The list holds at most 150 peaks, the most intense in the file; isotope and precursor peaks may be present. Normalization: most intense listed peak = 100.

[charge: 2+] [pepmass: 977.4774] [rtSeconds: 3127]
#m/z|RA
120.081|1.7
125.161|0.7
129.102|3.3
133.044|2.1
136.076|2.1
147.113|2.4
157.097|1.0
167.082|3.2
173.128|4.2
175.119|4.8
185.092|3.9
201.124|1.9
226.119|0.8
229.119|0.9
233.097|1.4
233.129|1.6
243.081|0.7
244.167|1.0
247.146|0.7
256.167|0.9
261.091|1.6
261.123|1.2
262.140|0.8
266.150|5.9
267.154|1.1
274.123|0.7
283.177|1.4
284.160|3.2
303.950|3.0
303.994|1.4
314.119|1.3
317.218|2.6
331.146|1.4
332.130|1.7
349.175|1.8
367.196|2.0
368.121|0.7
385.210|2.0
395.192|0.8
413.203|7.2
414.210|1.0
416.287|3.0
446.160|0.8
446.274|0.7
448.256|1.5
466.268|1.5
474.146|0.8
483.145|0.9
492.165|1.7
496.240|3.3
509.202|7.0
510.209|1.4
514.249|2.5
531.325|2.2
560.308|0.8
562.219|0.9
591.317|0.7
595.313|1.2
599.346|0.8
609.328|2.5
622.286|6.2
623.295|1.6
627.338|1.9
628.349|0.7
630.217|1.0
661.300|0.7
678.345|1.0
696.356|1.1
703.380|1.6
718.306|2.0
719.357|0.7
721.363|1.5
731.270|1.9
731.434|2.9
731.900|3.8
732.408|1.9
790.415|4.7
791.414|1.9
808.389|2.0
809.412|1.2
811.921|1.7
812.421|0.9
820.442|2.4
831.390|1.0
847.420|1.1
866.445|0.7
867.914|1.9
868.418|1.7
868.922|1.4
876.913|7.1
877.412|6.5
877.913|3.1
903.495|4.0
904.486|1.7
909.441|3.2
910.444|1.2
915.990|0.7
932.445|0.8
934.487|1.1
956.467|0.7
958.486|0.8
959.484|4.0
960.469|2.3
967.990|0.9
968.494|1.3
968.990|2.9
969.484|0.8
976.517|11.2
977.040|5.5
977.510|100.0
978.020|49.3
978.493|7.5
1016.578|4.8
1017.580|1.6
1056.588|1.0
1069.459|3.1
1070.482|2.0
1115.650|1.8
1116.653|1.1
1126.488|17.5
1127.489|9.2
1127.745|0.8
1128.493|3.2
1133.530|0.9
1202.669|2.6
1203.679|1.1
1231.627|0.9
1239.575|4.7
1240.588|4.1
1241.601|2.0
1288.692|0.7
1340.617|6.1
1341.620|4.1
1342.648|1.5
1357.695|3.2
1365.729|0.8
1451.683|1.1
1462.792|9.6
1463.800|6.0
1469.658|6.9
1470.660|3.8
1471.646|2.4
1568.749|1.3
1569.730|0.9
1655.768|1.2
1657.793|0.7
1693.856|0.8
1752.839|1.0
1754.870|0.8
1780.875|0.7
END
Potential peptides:
1) EMAC[Carbamidomethyl]PYSVLISGDIKDR [99%]
Backbone bonds with an ion: 12 of 16 | From protein: Protein FAM98B (FAM98B, Q52LJ0) | Protein positions: 90-106 | Neutral mass: 1952.940 Da
Assignments:
- 175.119: y1
- 531.325: y4
- 703.380: y6
- 790.415: y7
- 903.495: y8
- 1016.578: y9
- 1115.650: y10
- 1202.669: y11
- 1365.729: y12
- 1462.792: y13
- 731.900: y13^2+
- 811.921: y14^2+
- 1693.856: y15
- 847.420: y15^2+
- 261.091: b2
- 332.130: b3
- 492.165: b4
- 243.081: b2-H2O
- 314.119: b3-H2O
- 474.146: b4-H2O
- 233.097: a2
- 560.308: internal PYSVL
- 133.044: immonium C(cam)
- 136.076: immonium Y
- 732.408: y13^2+ isotope
- 791.414: y7 isotope
- 812.421: y14^2+ isotope
- 1017.580: y9 isotope
- 1116.653: y10 isotope
- 1203.679: y11 isotope
- 1463.800: y13 isotope
Probable co-eluting peptide: SLPSVETLGC[Carbamidomethyl]TSVIC[Carbamidomethyl]SDK, 2+, precursor 976.97. Ions: y1 147.113, b2 201.124, y2 262.140, y3 349.175, b4 385.210, y4 509.202, y5 622.286, y7 808.389, y8 909.441, y10 1126.488, y11 1239.575, y12 1340.617, y13 1469.658, y15 1655.768

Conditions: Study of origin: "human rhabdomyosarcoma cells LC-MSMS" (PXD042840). The sample comes from Homo sapiens. Sample details: run type: blank. The peptides come from proteins digested with trypsin. Fragmentation was carried out by HCD, with Q Exactive HF as the instrument.